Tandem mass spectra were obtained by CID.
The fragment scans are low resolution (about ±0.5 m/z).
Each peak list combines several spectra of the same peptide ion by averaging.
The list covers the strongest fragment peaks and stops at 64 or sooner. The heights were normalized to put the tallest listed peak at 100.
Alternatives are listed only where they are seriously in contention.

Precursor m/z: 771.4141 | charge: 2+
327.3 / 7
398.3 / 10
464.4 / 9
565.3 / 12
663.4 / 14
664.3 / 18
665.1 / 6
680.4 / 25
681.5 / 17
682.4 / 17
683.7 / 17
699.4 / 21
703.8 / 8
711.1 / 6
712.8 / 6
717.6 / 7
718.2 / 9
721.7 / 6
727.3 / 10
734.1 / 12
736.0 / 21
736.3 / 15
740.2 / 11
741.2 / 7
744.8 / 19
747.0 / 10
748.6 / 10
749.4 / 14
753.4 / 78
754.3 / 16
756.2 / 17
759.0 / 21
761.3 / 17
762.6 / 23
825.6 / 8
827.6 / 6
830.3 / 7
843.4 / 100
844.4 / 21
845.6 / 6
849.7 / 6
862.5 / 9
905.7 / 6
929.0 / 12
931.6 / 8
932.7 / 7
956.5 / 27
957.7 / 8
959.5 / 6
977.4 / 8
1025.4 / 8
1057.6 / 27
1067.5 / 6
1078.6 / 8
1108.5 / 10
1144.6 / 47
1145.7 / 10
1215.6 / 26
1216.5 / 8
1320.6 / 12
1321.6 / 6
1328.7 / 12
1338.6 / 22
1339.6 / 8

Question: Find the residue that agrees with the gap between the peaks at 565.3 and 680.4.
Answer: The spacing comes out at 115.1. That corresponds to aspartate (D), residue mass 115.0.

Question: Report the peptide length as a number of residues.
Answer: Number of residues: 14.

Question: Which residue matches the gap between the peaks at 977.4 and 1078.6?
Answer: For a gap of 101.2, the match is threonine (T), with residue mass 101.0.

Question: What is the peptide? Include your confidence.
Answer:
- VNLASTIYDTFIGK | 99%

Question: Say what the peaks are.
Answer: 327.3 (b3); 398.3 (b4); 464.4 (y4); 565.3 (y5); 663.4 (y6-NH3); 680.4 (y6); 682.4 (b7-NH3); 699.4 (b7); 762.6 (p-H2O++); 843.4 (y7); 862.5 (b8); 956.5 (y8); 959.5 (b9-H2O); 977.4 (b9); 1057.6 (y9); 1078.6 (b10); 1144.6 (y10); 1145.7 (y10 M+1); 1215.6 (y11); 1216.5 (y11 M+1); 1320.6 (b12-H2O); 1328.7 (y12); 1338.6 (b12); 1339.6 (b12 M+1)

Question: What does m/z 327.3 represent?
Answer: You are looking at b3 at m/z 327.3, which corresponds to the first 3 residues (VNL), charge 1+.

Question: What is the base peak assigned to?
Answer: The signal at m/z 843.4 corresponds to y7, namely the last 7 residues (YDTFIGK), charge 1+.

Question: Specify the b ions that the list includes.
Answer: b3, b4, b7, b8, b9, b10 and b12.

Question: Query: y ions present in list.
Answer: y4, y5, y6, y7, y8, y9, y10, y11 and y12.